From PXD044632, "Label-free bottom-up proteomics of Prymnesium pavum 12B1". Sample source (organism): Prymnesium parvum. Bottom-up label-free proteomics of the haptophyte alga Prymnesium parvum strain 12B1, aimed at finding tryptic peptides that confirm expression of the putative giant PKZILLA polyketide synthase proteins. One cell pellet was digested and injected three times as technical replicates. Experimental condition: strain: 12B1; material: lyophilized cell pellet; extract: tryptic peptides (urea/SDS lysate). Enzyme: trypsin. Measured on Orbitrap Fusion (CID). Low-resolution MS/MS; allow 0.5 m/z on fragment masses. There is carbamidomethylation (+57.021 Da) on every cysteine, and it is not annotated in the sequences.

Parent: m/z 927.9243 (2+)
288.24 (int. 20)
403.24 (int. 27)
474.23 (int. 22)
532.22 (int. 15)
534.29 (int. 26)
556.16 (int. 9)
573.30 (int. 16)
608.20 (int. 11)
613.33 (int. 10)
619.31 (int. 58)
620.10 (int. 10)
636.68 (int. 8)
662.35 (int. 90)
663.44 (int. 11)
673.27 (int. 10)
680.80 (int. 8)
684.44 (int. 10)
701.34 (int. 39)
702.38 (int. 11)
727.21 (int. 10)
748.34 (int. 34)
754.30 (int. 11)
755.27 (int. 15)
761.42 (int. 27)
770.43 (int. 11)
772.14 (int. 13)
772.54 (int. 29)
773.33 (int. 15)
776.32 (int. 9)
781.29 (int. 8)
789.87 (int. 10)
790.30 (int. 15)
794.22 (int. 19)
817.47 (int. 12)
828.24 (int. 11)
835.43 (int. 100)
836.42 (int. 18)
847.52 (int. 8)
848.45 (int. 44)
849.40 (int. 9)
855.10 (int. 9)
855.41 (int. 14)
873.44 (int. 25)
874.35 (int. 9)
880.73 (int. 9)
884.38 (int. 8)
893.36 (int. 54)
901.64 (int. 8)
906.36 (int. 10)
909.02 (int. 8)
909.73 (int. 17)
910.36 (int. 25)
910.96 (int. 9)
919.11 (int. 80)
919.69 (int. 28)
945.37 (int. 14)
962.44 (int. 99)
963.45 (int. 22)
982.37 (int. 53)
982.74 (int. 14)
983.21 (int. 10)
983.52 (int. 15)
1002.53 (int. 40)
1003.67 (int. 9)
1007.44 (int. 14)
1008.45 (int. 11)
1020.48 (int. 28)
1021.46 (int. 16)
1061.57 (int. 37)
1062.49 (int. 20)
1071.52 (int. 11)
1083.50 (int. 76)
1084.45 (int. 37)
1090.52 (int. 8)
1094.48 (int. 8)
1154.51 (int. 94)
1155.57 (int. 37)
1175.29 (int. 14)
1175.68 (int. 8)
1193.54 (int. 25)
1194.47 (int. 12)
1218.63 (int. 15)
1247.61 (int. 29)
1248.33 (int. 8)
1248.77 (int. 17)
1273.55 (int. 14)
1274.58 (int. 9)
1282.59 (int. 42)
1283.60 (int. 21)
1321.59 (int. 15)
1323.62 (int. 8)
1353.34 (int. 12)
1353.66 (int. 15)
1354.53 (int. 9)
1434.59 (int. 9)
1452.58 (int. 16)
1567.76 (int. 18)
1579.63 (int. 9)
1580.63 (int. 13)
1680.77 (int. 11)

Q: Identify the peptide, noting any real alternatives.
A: IYSEDGEVNSVQMDIR (very strong)

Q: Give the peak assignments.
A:
y2	288.24
y3	403.24
y4	534.29
y5	662.35
y6	761.42
y7	848.45
y8	962.44
y9	1061.57
y11	1247.61
y14(2+)	789.87
b5	608.20
b7	794.22
b8	893.36
b9	1007.44
b10	1094.48
b11	1193.54
b12	1321.59
b13	1452.58
b14	1567.76
b15	1680.77
b7-H2O	776.32
b11-H2O	1175.68
b13-H2O	1434.59
precursor-H2O(2+)	919.11
y5 13C	663.44
y7 13C	849.40
y8 13C	963.45
b9 13C	1008.45
y9 13C	1062.49
b11 13C	1194.47

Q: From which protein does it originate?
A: Magnesium-protoporphyrin IX methyltransferase C-terminal domain-containing protein (AB1Y20_005546, A0AB34J4K5), residues 71 to 86.

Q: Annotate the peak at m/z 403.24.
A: At m/z 403.24 the ion is y3, which denotes the last 3 residues (DIR), charge 1+.

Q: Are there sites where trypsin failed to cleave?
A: Zero.

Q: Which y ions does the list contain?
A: y2, y3, y4, y5, y6, y7, y8, y9, y11 and y14.